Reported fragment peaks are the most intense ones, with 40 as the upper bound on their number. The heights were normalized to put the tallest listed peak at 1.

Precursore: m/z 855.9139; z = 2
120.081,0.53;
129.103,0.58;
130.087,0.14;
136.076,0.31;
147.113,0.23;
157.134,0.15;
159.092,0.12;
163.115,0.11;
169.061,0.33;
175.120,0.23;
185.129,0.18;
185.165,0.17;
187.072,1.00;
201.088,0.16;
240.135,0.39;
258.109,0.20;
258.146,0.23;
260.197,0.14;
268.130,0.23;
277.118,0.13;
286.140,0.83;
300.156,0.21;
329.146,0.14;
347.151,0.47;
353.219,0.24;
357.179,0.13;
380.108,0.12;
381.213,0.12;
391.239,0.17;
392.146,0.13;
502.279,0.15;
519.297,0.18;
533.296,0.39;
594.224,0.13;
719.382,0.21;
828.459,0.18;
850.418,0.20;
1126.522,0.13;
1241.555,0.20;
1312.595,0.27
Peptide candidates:
* EGVIADFEMAEQMLK (confidence 99%)
Calculated mass: 1709.8004 Da | Precursor mass error: +7.5 ppm | Matched intensity: 69% | Cleavages seen: 11 of 14 | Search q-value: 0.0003 | From protein: Cell shape-determining protein MreB (mreB, A0A0K2G8L5) | Location: 76-90 | Neutral mass: 1709.813 Da | Order not fixed by the main ion series: E1-G2, F7-E8, A10-E11
Annotation:
120.081,0.53 = immonium F;
129.103,0.58 = y1-H2O;
130.087,0.14 = y1-NH3;
136.076,0.31 = ?;
147.113,0.23 = y1;
157.134,0.15 = internal IA-CO;
159.092,0.12 = ?;
163.115,0.11 = ?;
169.061,0.33 = b2-H2O;
175.120,0.23 = ?;
185.129,0.18 = internal IA;
185.165,0.17 = ?;
187.072,1.00 = b2;
201.088,0.16 = internal AE;
240.135,0.39 = ?;
258.109,0.20 = internal EQ;
258.146,0.23 = a3;
260.197,0.14 = y2;
268.130,0.23 = b3-H2O;
277.118,0.13 = internal FE;
286.140,0.83 = b3;
300.156,0.21 = internal IAD;
329.146,0.14 = internal AEQ;
347.151,0.47 = ?;
353.219,0.24 = ?;
357.179,0.13 = ?;
380.108,0.12 = ?;
381.213,0.12 = b4-H2O;
391.239,0.17 = y3;
392.146,0.13 = internal DFE;
502.279,0.15 = ?;
519.297,0.18 = y4;
533.296,0.39 = ?;
594.224,0.13 = ?;
719.382,0.21 = y6;
828.459,0.18 = ?;
850.418,0.20 = y7;
1126.522,0.13 = y9;
1241.555,0.20 = y10;
1312.595,0.27 = y11

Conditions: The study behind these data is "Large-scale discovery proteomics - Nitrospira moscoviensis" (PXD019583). The material is from Nitrospira moscoviensis. Sample details: strain: M-1; genome: NZ_CP011801.1; material: cells; medium: NOB mineral salts medium with nitrite; setting: membrane bioreactor, steady state; extract: membrane protein fraction (DDM solubilised). Protease: trypsin. Spectra from Q Exactive.